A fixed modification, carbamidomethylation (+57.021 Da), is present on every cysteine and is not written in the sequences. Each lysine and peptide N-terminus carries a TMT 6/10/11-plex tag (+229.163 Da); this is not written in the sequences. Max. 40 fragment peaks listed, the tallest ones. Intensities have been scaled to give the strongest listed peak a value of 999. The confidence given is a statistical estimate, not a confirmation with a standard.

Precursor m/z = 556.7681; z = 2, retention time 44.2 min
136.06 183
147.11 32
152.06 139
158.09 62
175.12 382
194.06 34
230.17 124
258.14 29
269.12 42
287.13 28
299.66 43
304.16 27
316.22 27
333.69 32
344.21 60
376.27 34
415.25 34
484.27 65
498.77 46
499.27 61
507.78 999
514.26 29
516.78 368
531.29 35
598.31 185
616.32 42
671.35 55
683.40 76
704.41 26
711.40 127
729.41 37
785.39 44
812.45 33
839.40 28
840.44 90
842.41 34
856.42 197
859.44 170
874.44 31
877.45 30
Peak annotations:
175.12 y1+
304.16 y2+
531.29 y4+
344.21 b1+
415.25 b2+
158.09 y1-NH3+
287.13 y2-NH3+
514.26 y4-NH3+
671.35 y6-H3PO4+
484.27 b3-H3PO4+
598.31 b4-H3PO4+
711.40 b5-H3PO4+
840.44 b6-H3PO4+
316.22 a1+
507.78 precursor-H3PO4++
230.17 tag ion
Peptide call: NAS[+79.9663]NLER (almost certain)
PTMs: phosphorylation on S3 | Molecular formula: C39[13C]4H75N13[15N]O18P | Monoisotopic mass: 1111.5226 Da | Bond coverage: 5 of 6 | From protein: Leucine zipper protein 1 (LUZP1, Q86V48) | Taxon: Homo sapiens | Observed mass: 1111.522 Da | Stretches of unproven order: N4-L5

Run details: The sample analysed here came from Homo sapiens. SP3 cleanup, LysC/trypsin digestion, TMT-11plex labelling with pervanadate-treated pTyr booster channel; SH2-superbinder pTyr enrichment then Ti4+-IMAC pSer/pThr enrichment; high-pH reversed-phase fractionation; nanoLC C18 on a Q Exactive Plus in DDA mode. Recorded for this sample: material: cells; medium: IMDM with GlutaMAX and 10% fetal bovine serum; extract: pSer/pThr phosphopeptides (Ti4+-IMAC). The digestion used trypsin. The peptide ions were fragmented by HCD; the mass spectrometer was Q Exactive Plus.